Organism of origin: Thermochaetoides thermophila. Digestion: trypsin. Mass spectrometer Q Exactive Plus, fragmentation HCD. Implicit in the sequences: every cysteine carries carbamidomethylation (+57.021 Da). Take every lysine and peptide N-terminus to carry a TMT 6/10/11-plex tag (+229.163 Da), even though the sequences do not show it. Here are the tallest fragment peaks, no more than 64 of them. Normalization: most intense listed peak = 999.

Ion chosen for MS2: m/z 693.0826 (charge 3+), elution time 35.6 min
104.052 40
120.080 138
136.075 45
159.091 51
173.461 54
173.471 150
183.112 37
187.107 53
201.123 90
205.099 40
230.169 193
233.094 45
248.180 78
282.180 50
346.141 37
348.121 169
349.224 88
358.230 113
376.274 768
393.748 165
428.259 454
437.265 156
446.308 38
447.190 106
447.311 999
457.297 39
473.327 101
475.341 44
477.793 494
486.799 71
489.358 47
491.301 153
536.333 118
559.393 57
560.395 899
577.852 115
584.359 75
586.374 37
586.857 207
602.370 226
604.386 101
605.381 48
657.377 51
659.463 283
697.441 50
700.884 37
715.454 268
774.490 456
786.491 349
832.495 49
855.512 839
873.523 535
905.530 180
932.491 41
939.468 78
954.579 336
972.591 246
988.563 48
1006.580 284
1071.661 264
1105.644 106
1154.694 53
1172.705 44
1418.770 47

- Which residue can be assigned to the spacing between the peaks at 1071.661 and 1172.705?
  Taking the difference yields 101.044, in agreement with threonine (T), residue mass 101.048.

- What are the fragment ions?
  376.274 (y1+) | 447.311 (y2+) | 560.395 (y3+) | 659.463 (y4+) | 774.490 (y5+) | 905.530 (y6+) | 1006.580 (y7+) | 1105.644 (y8+) | 602.370 (b4+) | 715.454 (b5+) | 786.491 (b6+) | 873.523 (b7+) | 972.591 (b8+) | 1071.661 (b9+) | 1172.705 (b10+) | 1418.770 (b12+) | 988.563 (y7-H2O+) | 584.359 (b4-H2O+) | 697.441 (b5-H2O+) | 855.512 (b7-H2O+) | 954.579 (b8-H2O+) | 1154.694 (b10-H2O+) | 473.327 (a3+) | 183.112 (internal IS-H2O) | 187.107 (internal SV) | 201.123 (internal IS) | 205.099 (internal TM-CO) | 233.094 (internal TM) | 346.141 (internal MDV) | 348.121 (internal TMD) | 447.190 (internal VTMD) | 104.052 (imm(M)) | 230.169 (tag ion)

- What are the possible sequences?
  AISTLASVVTMDVIAK [very high, 99%]